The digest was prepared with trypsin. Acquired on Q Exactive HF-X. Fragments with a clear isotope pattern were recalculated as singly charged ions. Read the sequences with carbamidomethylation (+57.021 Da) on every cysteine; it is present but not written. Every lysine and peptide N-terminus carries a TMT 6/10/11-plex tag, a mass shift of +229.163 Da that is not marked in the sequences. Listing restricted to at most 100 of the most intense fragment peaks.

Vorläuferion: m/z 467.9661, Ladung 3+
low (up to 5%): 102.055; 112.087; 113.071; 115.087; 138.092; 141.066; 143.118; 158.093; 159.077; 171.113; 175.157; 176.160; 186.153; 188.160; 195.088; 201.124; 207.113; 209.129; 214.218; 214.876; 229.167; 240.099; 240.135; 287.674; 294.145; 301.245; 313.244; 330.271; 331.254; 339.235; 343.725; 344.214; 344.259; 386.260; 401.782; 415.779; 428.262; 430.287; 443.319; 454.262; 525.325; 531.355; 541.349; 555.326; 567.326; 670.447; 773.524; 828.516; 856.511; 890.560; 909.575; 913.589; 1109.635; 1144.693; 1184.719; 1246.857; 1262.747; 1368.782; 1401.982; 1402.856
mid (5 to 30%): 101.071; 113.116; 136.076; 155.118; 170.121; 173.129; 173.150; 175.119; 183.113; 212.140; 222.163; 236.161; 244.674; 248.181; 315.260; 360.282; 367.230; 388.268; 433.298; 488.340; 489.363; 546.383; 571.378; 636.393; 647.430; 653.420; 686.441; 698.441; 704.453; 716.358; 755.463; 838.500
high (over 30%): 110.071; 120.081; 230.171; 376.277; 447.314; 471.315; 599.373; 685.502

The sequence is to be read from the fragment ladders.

The precursor at m/z 467.9661 with charge 3+ has a neutral mass of 1400.876 Da.

Take water plus a proton (19.018) as the start and read the y series from the C-terminus:
y1 376.277: +357.259 = K(+229.16)
y2 447.314: +71.037 = A
y3 546.383: +99.069 = V
y4 647.430: +101.047 = T
y5 704.453: +57.023 = G
Step from the last y ion to MH+: 697.43 = a stretch that the mass alone does not identify

b series | from N-terminus | start H+ (1.007):
b2 471.315: +470.308 = a gap that could be L/I + Q, after taking off the terminal +229.16
b3 599.373: +128.058 = Q
b4 698.441: +99.068 = V
b5 755.463: +57.022 = G
b6 856.511: +101.048 = T
Going from the last b ion to the whole peptide (MH+ minus water): 527.36 = a stretch that the mass alone does not identify

These steps get as far as <gap 470.308>QVGTVAK, leaving the gaps open.

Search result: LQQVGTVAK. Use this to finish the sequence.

470.308: (tmt)-LQ, 470.306 by calculation
Total: 1400.876 Da calculated, 1400.876 Da from the precursor.

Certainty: 99%
Explained peaks:
101.071: Imm-Q
141.066: int. GT-H2O
143.118: int. VA-CO
159.077: int. GT
171.113: int. VA
173.129: int. TV-CO
183.113: int. TV-H2O
201.124: int. TV
230.171: cleaved tag
315.260: a1
343.725: y5-H2O++
344.214: y5-NH3++
376.277: y1
430.287: y2-NH3
443.319: a2
447.314: y2
471.315: b2
546.383: y3
571.378: a3
599.373: b3
647.430: y4
670.447: a4
686.441: y5-H2O
698.441: b4
704.453: y5
755.463: b5
828.516: a6
838.500: b6-H2O
856.511: b6